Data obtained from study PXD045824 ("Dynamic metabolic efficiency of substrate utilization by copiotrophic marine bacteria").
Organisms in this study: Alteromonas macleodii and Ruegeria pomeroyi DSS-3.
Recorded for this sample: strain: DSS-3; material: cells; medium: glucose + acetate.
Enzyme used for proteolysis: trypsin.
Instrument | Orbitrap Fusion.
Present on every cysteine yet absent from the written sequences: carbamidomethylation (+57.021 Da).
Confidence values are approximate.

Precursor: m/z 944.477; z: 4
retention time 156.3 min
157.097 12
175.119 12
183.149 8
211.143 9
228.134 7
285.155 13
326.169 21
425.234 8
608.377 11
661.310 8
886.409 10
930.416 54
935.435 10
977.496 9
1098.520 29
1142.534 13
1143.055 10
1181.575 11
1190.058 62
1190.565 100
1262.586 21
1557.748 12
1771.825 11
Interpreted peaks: 157.097 [b2+] | 175.119 [y1+] | 183.149 [internal PL-CO] | 211.143 [internal PL] | 228.134 [internal VQ] | 285.155 [b3+] | 326.169 [internal PLD] | 608.377 [b6+] | 661.310 [y5+] | 930.416 [y8+] | 935.435 [y16++] | 1190.058 [y21++] | 1190.565 [y21++ iso1] | 1262.586 [y11+]
ID: GVQPLLNAVIDYLPSPLDVVDYMGFKPGDEEEVR
Confidence in the match: 90%
Monoisotopic mass: 3773.8862 Da
Intensity explained: 75%
Cleavages seen: 9 of 33
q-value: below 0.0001
Protein match: Elongation factor G (fusA, Q5LMR4)
Protein's organism: Ruegeria pomeroyi
Precursor neutral mass: 3773.879 Da